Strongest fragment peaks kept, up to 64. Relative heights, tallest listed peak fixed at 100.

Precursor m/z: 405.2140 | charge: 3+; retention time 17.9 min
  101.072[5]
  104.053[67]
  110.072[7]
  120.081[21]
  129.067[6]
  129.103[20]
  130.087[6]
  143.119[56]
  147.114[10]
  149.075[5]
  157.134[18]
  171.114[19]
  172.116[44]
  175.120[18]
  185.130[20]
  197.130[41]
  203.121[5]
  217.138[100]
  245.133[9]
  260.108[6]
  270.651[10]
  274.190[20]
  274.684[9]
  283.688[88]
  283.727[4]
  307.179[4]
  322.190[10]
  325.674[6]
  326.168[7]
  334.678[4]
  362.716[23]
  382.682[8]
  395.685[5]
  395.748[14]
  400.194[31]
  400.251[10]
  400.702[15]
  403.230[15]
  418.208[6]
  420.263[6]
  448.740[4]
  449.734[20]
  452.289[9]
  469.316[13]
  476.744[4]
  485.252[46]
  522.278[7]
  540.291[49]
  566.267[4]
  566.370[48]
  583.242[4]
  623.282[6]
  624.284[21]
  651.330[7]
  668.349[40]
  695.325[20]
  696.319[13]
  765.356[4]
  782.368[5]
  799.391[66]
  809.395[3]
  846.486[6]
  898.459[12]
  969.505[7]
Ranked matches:
- MIAVMQHEVR - very strong, 99%
Elemental formula: C51H88N16O14S2
Monoisotopic mass: 1212.6107 Da
Precursor error: +7.8 ppm
Share of listed intensity explained: 57%
Bonds covered: 8 of 9
Protein: Indole-3-pyruvate decarboxylase (C3Y92_12130, A0A4P6HMI1)
Measured neutral mass: 1212.620 Da
Order not shown by the fragments: M1-I2
Fragment annotation:
101.072 immonium Q
104.053 immonium M
110.072 immonium H
143.119 internal AV-CO
157.134 internal IA-CO
171.114 internal AV
175.120 y_1
185.130 internal IA
217.138 a_2
245.133 b_2
260.108 internal MQ
270.651 y_4^2
274.190 y_2
325.674 y_5-H2O^2
326.168 y_5-NH3^2
334.678 y_5^2
400.194 y_6^2
403.230 y_3
449.734 y_7^2
476.744 y_8-NH3^2
485.252 y_8^2
522.278 y_4-H2O
540.291 y_4
651.330 y_5-NH3
668.349 y_5
782.368 y_6-NH3
799.391 y_6
898.459 y_7
969.505 y_8

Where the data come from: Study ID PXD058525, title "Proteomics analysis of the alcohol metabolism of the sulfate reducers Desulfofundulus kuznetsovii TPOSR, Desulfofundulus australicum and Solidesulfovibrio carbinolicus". Experimental condition: material: cells; genotype: wild type; treatment: electron donor: methanol; dose: 20 mM; medium: sulfate basal medium with cobalt and vitamin B12; time: mid-exponential phase. Proteolysis was carried out with trypsin. Tandem mass spectra were obtained on Orbitrap Exploris 480 by means of HCD fragmentation.